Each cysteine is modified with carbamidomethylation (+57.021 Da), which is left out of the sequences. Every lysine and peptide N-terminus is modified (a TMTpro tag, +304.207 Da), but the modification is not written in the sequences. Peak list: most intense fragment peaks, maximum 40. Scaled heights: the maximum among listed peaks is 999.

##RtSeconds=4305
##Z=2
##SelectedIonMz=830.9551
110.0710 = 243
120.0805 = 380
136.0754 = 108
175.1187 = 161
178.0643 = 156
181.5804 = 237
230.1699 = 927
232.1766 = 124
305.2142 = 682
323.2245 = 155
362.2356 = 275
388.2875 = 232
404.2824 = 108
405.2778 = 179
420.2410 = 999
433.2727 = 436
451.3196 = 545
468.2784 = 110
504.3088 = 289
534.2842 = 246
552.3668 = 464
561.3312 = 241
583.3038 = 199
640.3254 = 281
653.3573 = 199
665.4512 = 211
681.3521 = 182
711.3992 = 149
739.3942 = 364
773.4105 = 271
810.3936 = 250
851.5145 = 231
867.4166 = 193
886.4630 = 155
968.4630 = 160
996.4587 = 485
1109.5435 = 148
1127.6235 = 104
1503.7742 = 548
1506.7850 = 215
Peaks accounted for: imm. F 120.0805, cleaved tag 305.2142, b1 420.2410, y1 451.3196, b2 534.2842, y2 552.3668, a3 653.3573, y3 665.4512, b3 681.3521, b4 810.3936, y5 851.5145, b5 867.4166, a6 968.4630, b6 996.4587, b7 1109.5435, y7 1127.6235
Ranking:
1. N(deam)NFEGEITK, 0.98
Modified residues: deamidation on N1
Formula: C61[13C]14H119N13[15N]4O24
Precursor mass error: -0.5 ppm
Backbone bonds with an ion: 8 of 8
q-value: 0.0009
Protein: Protein disulfide-isomerase (P4hb, P09103)
Position in protein: 216-224
Precursor neutral mass: 1659.896 Da
Residues whose order the peaks leave open: none

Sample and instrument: The sample derives from Mus musculus. Conditions of this sample: material: chondrocytes; extract: total protein (unenriched); fraction: 06. The proteins underwent trypsin digestion. Instrument for these spectra: Orbitrap Fusion Lumos.